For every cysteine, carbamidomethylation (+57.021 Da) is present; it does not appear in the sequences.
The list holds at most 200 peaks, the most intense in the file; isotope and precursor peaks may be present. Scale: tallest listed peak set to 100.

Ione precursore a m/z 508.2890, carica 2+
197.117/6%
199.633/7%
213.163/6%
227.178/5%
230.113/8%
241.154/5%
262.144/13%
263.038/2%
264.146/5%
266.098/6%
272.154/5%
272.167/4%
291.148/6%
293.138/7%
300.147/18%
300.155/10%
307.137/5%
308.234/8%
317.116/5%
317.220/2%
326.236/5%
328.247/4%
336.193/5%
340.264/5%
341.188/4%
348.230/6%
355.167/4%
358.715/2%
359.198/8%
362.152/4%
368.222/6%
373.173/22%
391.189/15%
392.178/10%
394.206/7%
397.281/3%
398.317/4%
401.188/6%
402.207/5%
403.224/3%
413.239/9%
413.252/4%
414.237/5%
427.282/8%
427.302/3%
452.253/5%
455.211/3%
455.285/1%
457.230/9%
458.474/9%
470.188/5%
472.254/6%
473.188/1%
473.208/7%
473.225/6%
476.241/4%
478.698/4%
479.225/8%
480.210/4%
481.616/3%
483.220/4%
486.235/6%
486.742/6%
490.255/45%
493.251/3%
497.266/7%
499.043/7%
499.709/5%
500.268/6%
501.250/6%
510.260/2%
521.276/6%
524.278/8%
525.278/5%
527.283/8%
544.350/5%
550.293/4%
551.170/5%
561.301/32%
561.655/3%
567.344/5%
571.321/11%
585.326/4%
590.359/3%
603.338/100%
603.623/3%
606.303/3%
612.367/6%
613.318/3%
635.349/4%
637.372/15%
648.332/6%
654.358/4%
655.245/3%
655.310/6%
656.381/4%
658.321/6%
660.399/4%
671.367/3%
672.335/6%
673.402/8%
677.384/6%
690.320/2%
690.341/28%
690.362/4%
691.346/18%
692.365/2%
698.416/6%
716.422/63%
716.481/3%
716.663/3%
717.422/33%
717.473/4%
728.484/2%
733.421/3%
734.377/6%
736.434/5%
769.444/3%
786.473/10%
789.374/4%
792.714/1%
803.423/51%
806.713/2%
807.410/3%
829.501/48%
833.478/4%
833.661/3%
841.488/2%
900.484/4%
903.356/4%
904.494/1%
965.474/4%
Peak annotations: y2 +DK (262.144) | y3 +E (391.189) | y4 +V (490.255) | y5 +L (603.338) | y6 +I (716.422) | y6^2 (358.715) | y7 +I (829.501) | b3 +GEI (300.155) | b4 +I (413.239) | y3-H2O (373.173) | y4-NH3 (473.225) | y5-H2O (585.326) | y6-H2O (698.416) | b7-H2O (736.434) | a3 (272.167) | int ILVE (455.285) | int LVED (457.230) | y6 13C (717.422)
Best match: GEIILVEDK
Match probability: 99%
Mods: none
Chemical formula: C45H78N10O16
Monoisotopic mass: 1014.5597 Da
Share of listed intensity explained: 37%
From protein: ABC transporter ATP-binding protein (CCNA_03483, A0A0H3CCD9)
Location: 216-224
Neutral mass: 1014.563 Da
Order taken from the database: G1-E2, D8-K9

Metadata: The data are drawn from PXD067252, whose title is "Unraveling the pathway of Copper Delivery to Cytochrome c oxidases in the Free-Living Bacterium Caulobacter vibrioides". Sample: Caulobacter vibrioides NA1000. Experimental condition: strain: NA1000; material: whole cells. The sample was digested using trypsin. Measurements were performed with timsTOF Pro as the instrument.